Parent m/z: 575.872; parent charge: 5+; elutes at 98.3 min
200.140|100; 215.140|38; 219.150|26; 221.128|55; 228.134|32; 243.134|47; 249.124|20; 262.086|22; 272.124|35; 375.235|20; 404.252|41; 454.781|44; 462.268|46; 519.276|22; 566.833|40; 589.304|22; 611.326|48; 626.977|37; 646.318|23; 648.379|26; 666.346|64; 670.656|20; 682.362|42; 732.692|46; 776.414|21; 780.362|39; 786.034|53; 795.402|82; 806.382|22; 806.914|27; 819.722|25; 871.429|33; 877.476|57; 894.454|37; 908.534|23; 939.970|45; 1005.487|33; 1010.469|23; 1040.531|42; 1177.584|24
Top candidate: GDVFTC[Carbamidomethyl]SVMHEALHNHYTQK[Carboxymethyl]SISR - 75%
Fragment ions:
200.140|100 "?"; 215.140|38 "?"; 219.150|26 "?"; 221.128|55 "int(FT-28)"; 228.134|32 "?"; 243.134|47 "?"; 249.124|20 "int(FT)"; 262.086|22 "int(TC[Carbamidomethyl])"; 272.124|35 "b3"; 375.235|20 "y3"; 404.252|41 "?"; 454.781|44 "?"; 462.268|46 "y4"; 519.276|22 "?"; 566.833|40 "?"; 589.304|22 "y9^2"; 611.326|48 "?"; 626.977|37 "y15^3"; 646.318|23 "y10^2"; 648.379|26 "y5"; 666.346|64 "?"; 670.656|20 "y16^3"; 682.362|42 "?"; 732.692|46 "y18^3"; 776.414|21 "y6"; 780.362|39 "?"; 786.034|53 "y19^3"; 795.402|82 "?"; 806.382|22 "?"; 806.914|27 "y13^2"; 819.722|25 "y20^3"; 871.429|33 "y14^2"; 877.476|57 "y7"; 894.454|37 "?"; 908.534|23 "?"; 939.970|45 "y15^2"; 1005.487|33 "y16^2"; 1010.469|23 "?"; 1040.531|42 "y8"; 1177.584|24 "y9"

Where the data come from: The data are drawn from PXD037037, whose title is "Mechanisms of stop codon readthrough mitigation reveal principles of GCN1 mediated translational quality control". The study covers Caenorhabditis elegans and Homo sapiens. For digestion, trypsin was used. Run on Q Exactive HF, fragmented with HCD.